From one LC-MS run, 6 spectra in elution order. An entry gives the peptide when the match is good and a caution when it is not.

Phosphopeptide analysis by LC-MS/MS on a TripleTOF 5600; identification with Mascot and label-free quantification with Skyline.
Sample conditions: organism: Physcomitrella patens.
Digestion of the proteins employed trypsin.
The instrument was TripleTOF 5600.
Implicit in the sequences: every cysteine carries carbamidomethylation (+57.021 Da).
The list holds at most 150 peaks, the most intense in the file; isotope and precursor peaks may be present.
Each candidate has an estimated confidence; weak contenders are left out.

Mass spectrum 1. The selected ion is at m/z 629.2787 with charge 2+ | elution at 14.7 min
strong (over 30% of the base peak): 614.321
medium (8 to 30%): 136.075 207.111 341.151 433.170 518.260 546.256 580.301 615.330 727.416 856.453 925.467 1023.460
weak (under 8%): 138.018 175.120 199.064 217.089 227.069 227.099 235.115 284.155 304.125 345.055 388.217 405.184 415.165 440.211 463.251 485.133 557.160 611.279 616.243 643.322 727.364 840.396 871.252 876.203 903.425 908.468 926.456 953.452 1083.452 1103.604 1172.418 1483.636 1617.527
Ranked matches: {"AYS[Phospho]ELPENVR": "almost certain, 99%"}
Ions assigned: Y immonium (136.08), y6 (727.42), a2 (207.11), y7 (856.45), precursor-H3PO4²⁺ (580.30), b5-H3PO4 (546.26), int PEN (341.15), b4-H3PO4 (433.17), y8 (1023.46), y1 (175.12), b6-H3PO4 (643.32), b9 (1083.45)

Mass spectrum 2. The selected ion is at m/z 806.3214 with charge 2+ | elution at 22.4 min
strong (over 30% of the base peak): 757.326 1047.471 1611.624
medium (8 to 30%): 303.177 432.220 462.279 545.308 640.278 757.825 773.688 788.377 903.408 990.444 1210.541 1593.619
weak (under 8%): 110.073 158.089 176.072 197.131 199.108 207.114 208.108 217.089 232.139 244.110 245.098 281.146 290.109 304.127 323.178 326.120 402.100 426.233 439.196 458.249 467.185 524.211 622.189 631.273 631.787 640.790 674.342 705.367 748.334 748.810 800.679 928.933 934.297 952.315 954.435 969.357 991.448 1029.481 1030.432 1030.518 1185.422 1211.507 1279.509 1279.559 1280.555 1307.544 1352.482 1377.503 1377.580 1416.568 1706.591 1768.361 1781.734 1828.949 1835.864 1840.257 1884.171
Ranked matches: {"SFS[Phospho]YGSDNELEAGR": "highly likely, 95%"}
Ions assigned: precursor (1611.62), y10 (1047.47), precursor-H3PO4²⁺ (757.33), y3 (303.18), y9 (990.44), y4 (432.22), y7 (788.38), y12-H3PO4²⁺ (640.28), y5 (545.31), precursor-H3PO4²⁺ iso1 (757.83), y11 (1210.54), y8 (903.41), b5-H3PO4 (524.21), y6 (674.34), b3-H3PO4 (304.13), b4-H3PO4 (467.19), y2 (232.14), b3 (402.10), y9 iso1 (991.45), b11-H3PO4 (1211.51), y12 (1377.50), b5 (622.19), b9-H3PO4 (969.36), y10-NH3 (1030.43), y12-H3PO4 (1279.56), y1-NH3 (158.09), a2 (207.11), y12-H3PO4 iso1 (1280.56)

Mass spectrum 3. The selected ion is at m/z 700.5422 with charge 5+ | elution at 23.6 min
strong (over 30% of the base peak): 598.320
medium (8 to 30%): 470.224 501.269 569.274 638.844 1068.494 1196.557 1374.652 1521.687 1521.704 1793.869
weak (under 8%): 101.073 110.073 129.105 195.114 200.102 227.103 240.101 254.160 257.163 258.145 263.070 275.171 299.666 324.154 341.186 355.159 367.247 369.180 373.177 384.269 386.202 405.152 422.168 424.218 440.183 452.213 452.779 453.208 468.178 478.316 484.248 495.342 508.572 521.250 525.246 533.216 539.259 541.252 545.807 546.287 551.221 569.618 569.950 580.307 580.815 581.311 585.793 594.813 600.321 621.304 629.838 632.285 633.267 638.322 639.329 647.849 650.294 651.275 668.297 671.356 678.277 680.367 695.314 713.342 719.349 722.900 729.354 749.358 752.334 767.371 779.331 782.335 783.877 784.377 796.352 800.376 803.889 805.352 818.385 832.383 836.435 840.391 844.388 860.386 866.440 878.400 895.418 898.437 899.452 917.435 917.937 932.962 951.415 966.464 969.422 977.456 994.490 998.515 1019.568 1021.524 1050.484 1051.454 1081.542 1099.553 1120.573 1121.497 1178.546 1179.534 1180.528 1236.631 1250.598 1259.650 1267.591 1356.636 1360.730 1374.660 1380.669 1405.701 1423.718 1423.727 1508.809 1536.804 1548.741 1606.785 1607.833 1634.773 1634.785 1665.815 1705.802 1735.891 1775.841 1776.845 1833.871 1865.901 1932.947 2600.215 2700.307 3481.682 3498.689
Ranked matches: {"RPLKPSRS[Phospho]DAADM[Oxidation]LAQVESNHTVVSDPPEQK": "about even, 50%", "RPLKPS[Phospho]RSDAADM[Oxidation]LAQVESNHTVVSDPPEQK": "about even, 45%"}
Ions assigned (top candidate): y5 (598.32), b13 (1521.69), y16 (1793.87), b12 (1374.65), b12-H3PO4²⁺ (638.84), y4 (501.27), b15³⁺ (569.27), y15 (1665.82), b15 (1705.80), y7 (800.38), b14 (1634.77), b13-H3PO4 (1423.72), y14²⁺ (783.88), b16 (1833.87), y5-H2O (580.31), int PPE (324.15), b4 (495.34), b2 (254.16), y8 (899.45), y2-NH3 (258.15), y17²⁺ (932.96), int PPEQ (452.21), precursor (3498.69), b16²⁺ (917.44), b15-H3PO4 (1607.83), b12-H2O (1356.64), int PEQ (355.16), b17 (1932.95), b14-H3PO4 (1536.80), a14 (1606.79), b11 (1259.65), y14²⁺ iso1 (784.38), b23 (2600.22), y2-H2O (257.16), y3-H2O (386.20), b11-H2O²⁺ (621.30), b9-H3PO4 (1019.57), y6 (713.34), y2 (275.17), y16-NH3 (1776.85), b13-H2O²⁺ (752.33), b16²⁺ iso1 (917.94), y5²⁺ (299.67), y16-H2O (1775.84), int DM[Oxidation] (263.07), H immonium (110.07), b16-H3PO4 (1735.89), b4-NH3 (478.32), int PE (227.10), int PP (195.11), y4-NH3 (484.25), y11 (1236.63), int AQ (200.10), b3 (367.25), b10-H3PO4²⁺ (545.81), y10 (1099.55), y14-H2O (1548.74), y13²⁺ (719.35), b8-H3PO4²⁺ (452.78), y10-H2O (1081.54), b15-H2O²⁺ (844.39), y9 (998.52), b10-H2O²⁺ (585.79)

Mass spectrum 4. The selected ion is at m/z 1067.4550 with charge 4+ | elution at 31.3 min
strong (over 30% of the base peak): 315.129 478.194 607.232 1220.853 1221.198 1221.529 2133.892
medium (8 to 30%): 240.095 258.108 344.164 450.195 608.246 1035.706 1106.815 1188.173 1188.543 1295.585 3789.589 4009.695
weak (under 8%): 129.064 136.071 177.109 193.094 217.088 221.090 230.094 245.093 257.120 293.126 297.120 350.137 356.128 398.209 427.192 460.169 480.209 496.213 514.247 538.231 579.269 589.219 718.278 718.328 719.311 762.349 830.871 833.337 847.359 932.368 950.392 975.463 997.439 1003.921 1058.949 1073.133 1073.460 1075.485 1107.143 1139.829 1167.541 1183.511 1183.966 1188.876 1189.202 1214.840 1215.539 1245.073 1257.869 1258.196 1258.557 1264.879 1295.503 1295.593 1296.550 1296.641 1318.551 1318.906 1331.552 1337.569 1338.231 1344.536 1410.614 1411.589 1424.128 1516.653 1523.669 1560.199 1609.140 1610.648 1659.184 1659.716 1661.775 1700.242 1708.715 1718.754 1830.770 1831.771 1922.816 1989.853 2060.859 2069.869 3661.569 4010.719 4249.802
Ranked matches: {"[Acetyl]-SQGYEPM[Oxidation]VTS[Phospho]GEQQTGLTTAESADHIDPNSPSYHDGGHK": "less likely, 25%", "[Acetyl]-SQGYEPM[Oxidation]VTSGEQQTGLTTAES[Phospho]ADHIDPNSPSYHDGGHK": "less likely, 15%", "[Acetyl]-SQGYEPM[Oxidation]VTSGEQQTGLT[Phospho]TAESADHIDPNSPSYHDGGHK": "less likely, 15%", "[Acetyl]-SQGYEPM[Oxidation]VTSGEQQTGLTT[Phospho]AESADHIDPNSPSYHDGGHK": "less likely, 15%"}
Ions assigned (top candidate): y34³⁺ iso1 (1221.20), y34³⁺ iso2 (1221.53), b3 (315.13), b4 (478.19), y34³⁺ (1220.85), b19 (2133.89), b5 (607.23), y12 (1295.59), b2-H2O (240.10), a4 (450.20), b2 (258.11), y35 (3789.59), int PM[Oxidation]V (344.16), y37 (4009.70), b8 (950.39), y20-NH3²⁺ (1058.95), b3-H2O (297.12), int PM[Oxidation] (245.09), y4 (398.21), y15²⁺ (830.87), y37 iso1 (4010.72), y13 (1410.61), b19-CH4SO (2069.87), b5-H2O (589.22), y9 (997.44), y5-NH3 (496.21), y34²⁺ (1830.77), b38²⁺ (2060.86), int GY (221.09), b8-H2O (932.37), y5²⁺ (257.12), y14²⁺ (762.35), y29-NH3²⁺ (1516.65), y32-H3PO4²⁺ (1659.72), y32²⁺ (1708.72), y14 (1523.67), y31²⁺ (1659.18), y32-NH3²⁺ (1700.24), y24-NH3²⁺ (1245.07)

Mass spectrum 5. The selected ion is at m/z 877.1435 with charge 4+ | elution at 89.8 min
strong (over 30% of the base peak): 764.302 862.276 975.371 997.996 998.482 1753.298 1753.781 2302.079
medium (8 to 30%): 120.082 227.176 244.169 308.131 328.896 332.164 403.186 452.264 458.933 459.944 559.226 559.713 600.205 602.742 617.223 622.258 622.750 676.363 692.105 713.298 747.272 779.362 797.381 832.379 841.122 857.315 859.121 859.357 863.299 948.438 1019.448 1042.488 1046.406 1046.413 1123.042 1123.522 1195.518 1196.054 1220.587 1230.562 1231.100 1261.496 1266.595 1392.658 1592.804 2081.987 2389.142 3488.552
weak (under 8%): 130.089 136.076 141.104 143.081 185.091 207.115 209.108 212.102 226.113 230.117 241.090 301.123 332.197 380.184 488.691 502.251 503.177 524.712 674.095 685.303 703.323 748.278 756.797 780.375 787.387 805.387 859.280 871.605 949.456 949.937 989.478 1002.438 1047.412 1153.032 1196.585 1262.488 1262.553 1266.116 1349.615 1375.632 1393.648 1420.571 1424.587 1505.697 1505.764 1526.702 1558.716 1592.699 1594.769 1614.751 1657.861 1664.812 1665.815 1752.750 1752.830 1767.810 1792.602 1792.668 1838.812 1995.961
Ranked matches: {"NGS[Phospho]M[Oxidation]TGAFLAASGYSPSFASLGDTNSLESHHAPK": "more likely than not, 70%", "NGSM[Oxidation]T[Phospho]GAFLAASGYSPSFASLGDTNSLESHHAPK": "less likely, 30%"}
Ions assigned (top candidate): b8-H3PO4 (764.30), y22 (2302.08), y19²⁺ (998.00), b8 (862.28), b9 (975.37), y20 (2081.99), y23 (2389.14), y21²⁺ (1123.04), y11 (1220.59), y24²⁺ (1230.56), F immonium (120.08), y13 (1392.66), b7-H3PO4 (617.22), y6 (676.36), y2 (244.17), b10 (1046.41), b10-H3PO4 (948.44), b13 (1261.50), y15 (1592.80), y4 (452.26), int PSF (332.16), b11-H3PO4 (1019.45), int AFL (332.20), y7-H2O (787.39), y18²⁺ (949.46), y19-NH3²⁺ (989.48), Y immonium (136.08), y7 (805.39), y25²⁺ (1266.12), y14 (1505.76), b3-H3PO4 (241.09), y13-NH3 (1375.63), y1-NH3 (130.09), b10 iso1 (1047.41), b14 (1424.59)

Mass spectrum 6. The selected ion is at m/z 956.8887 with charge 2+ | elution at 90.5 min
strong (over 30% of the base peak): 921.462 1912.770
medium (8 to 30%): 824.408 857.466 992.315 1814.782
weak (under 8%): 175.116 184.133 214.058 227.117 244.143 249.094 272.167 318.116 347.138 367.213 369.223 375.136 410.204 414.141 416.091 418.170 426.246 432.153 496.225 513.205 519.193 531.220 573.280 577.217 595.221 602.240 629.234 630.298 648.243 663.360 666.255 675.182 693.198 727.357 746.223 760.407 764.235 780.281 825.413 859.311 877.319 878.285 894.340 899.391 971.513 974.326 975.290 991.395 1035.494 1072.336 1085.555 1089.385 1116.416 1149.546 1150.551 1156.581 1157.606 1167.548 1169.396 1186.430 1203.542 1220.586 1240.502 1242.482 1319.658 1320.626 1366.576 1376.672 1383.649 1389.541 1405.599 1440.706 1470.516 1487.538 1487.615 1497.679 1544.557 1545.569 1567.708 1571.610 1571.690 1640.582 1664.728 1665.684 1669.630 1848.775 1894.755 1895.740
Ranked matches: {"T[Phospho]M[Oxidation]SGGYANNPPPGM[Oxidation]GPPR": "about even, 50%", "TM[Oxidation]S[Phospho]GGYANNPPPGM[Oxidation]GPPR": "about even, 45%"}
Ions assigned (top candidate): precursor (1912.77), y9 (921.46), b9 (992.32), y9-CH4SO (857.47), y8 (824.41), y11 (1149.55), b9-H3PO4 (894.34), y10 (1035.49), y8-CH4SO (760.41), y4 (426.25), y7 (727.36), b9-NH3 (975.29), b8 (878.29), y12 (1220.59), b6-H3PO4 (595.22), b7-H3PO4 (666.26), y10-CH4SO (971.51), y7-CH4SO (663.36), y11-CH4SO (1085.56), y3 (369.22), y8 iso1 (825.41), y12-CH4SO (1156.58), b6 (693.20), b7-H2O (746.22), b10 (1089.39), y11 iso1 (1150.55), b5-H3PO4 (432.15), b10-H3PO4 (991.40), b7 (764.24), b6-H2O (675.18), y6 (630.30), y13 (1383.65), y15 (1497.68), y5 (573.28), b14 (1487.54), b10-NH3 (1072.34), b15 (1544.56), b3 (416.09), int PPPGM[Oxidation] (496.23), b4-H3PO4 (375.14), b11 (1186.43), y13-CH4SO (1319.66), b14-H3PO4 (1389.54), y1 (175.12), y2 (272.17), b3-H3PO4 (318.12), b11-NH3 (1169.40), y12-NH3 (1203.54), y14-CH4SO (1376.67), b14-NH3 (1470.52), y16-NH3 (1567.71), b15 iso1 (1545.57)